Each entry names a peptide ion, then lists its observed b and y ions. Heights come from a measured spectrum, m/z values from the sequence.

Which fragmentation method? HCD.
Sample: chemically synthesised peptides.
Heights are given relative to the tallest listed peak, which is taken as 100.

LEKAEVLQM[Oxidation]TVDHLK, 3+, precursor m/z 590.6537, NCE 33
147.113 60 y1
243.134 43 b2
260.197 24 y2
371.229 6 b3
392.234 5 b7++
397.256 45 y3
430.221 11 y7++
442.266 25 b4
456.263 10 b8++
494.250 15 y8++
512.283 50 y4
550.792 9 y9++
571.309 29 b5
611.351 36 y5
664.848 6 y11++
670.377 100 b6
700.366 14 y12++
712.399 77 y6
764.414 47 y13++
783.461 37 b7
812.424 7 b14++
828.935 22 y14++
859.434 66 y7
911.520 14 b8
987.493 26 y8
1100.577 8 y9

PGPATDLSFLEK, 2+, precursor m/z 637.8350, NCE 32
147.113 21 y1
155.081 52 b2
252.134 17 b3
276.155 18 y2
323.171 17 b4
389.239 17 y3
424.219 2 b5
536.308 15 y4
539.246 14 b6
560.798 98 y10++
589.309 17 y11++
623.340 27 y5
652.330 5 b7
736.424 39 y6
739.362 7 b8
851.451 43 y7
886.430 10 b9
952.499 100 y8
999.515 9 b10
1023.536 57 y9
1120.589 42 y10
1177.610 73 y11

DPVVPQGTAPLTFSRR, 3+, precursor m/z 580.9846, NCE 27
175.119 1 y1
213.087 3 b2
312.155 25 b3
411.224 11 b4
474.275 1 y8++
553.309 2 y10++
617.339 2 y11++
636.335 1 b6
665.865 100 y12++
666.368 79 y5
715.399 14 y13++
764.933 4 y14++
794.404 1 b8
865.441 1 b9
962.494 1 b10

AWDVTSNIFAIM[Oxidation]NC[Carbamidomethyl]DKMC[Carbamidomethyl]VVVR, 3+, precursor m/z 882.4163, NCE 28
175.119 22 y1
258.124 74 b2
373.151 77 b3
472.219 18 b4
806.377 16 y13++
879.912 27 y14++
993.475 27 y16++
1036.991 43 y17++
1087.515 100 y18++
1137.049 37 y19++
1194.563 81 y20++
1427.626 12 y11

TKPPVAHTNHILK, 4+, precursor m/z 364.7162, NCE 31
147.113 100 y1
230.150 29 b2
260.197 50 y2
363.219 22 y6++
409.572 56 y11+++
431.748 20 y7++
467.267 31 y8++
565.327 68 y10++
624.383 12 y5
725.430 24 y6
933.526 29 y8